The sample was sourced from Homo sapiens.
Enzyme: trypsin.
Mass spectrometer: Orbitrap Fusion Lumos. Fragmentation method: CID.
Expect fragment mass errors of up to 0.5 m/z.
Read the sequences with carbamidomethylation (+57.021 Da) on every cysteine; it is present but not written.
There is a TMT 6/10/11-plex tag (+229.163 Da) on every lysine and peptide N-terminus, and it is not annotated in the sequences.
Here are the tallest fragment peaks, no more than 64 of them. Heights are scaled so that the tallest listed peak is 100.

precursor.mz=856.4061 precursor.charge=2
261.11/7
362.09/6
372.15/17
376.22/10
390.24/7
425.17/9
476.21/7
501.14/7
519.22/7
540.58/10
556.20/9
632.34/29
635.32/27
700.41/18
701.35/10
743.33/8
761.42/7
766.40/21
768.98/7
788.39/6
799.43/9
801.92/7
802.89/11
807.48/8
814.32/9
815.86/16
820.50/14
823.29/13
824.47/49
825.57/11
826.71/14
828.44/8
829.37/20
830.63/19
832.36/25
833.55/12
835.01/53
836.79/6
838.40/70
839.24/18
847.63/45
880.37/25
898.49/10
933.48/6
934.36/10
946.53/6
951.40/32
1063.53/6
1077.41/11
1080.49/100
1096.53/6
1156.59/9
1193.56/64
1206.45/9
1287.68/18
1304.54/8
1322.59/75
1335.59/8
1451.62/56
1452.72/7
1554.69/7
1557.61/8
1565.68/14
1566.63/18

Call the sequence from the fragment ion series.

Precursor (2+) at m/z 856.4061: neutral mass 1710.798 Da.

y series | from C-terminus | start H2O + H+ (19.018):
y2 261.11: +242.09 = possibly E + L/I, or N + Q
y3 390.24: +129.13 = E
y4 519.22: +128.98 = E
y5 632.34: +113.12 = L/I
y6 761.42: +129.08 = E
y7 832.36: +70.94 = A
y8 946.53: +114.17 = N
y10 1206.45: +259.92 = possibly E + M, or F + L/I, or L/I + M(+15.99), or P + Y
y11 1335.59: +129.14 = E
MH+ exceeds the last y ion by 376.21, corresponding to F with the terminal +229.16

The b series is read from the N-terminus and starts from a proton (1.007):
b? 766.40: +765.39 = an unread stretch
b? 880.37: +113.97 = N
b? 951.40: +71.03 = A
b? 1080.49: +129.09 = E
b? 1193.56: +113.07 = L/I
b? 1322.59: +129.03 = E
b? 1451.62: +129.03 = E
b? 1565.68: +114.06 = N
Taking water and the last b ion from MH+ leaves 128.11 = Q

Together the steps give FE[259.92]NAELEENQ, with each open stretch written as its mass. Each L may be isoleucine.

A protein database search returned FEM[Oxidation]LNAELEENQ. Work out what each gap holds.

Gap 259.92 -> M[Oxidation]L (260.119)
The whole peptide comes to 1710.797 Da, against 1710.798 measured.

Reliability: 0.99
Matched peaks:
* 261.11 = y2
* 372.15 = y3-H2O
* 390.24 = y3
* 501.14 = y4-H2O
* 519.22 = y4
* 632.34 = y5
* 635.32 = b3-H2O
* 743.33 = y6-H2O
* 761.42 = y6
* 766.40 = b4
* 814.32 = y7-H2O
* 832.36 = y7
* 833.55 = y7 isotope
* 847.63 = parent-H2O++
* 880.37 = b5
* 933.48 = b6-H2O
* 934.36 = b6-NH3
* 946.53 = y8
* 951.40 = b6
* 1063.53 = b7-NH3
* 1080.49 = b7
* 1193.56 = b8
* 1206.45 = y10
* 1304.54 = b9-H2O
* 1322.59 = b9
* 1335.59 = y11
* 1451.62 = b10
* 1452.72 = b10 isotope
* 1565.68 = b11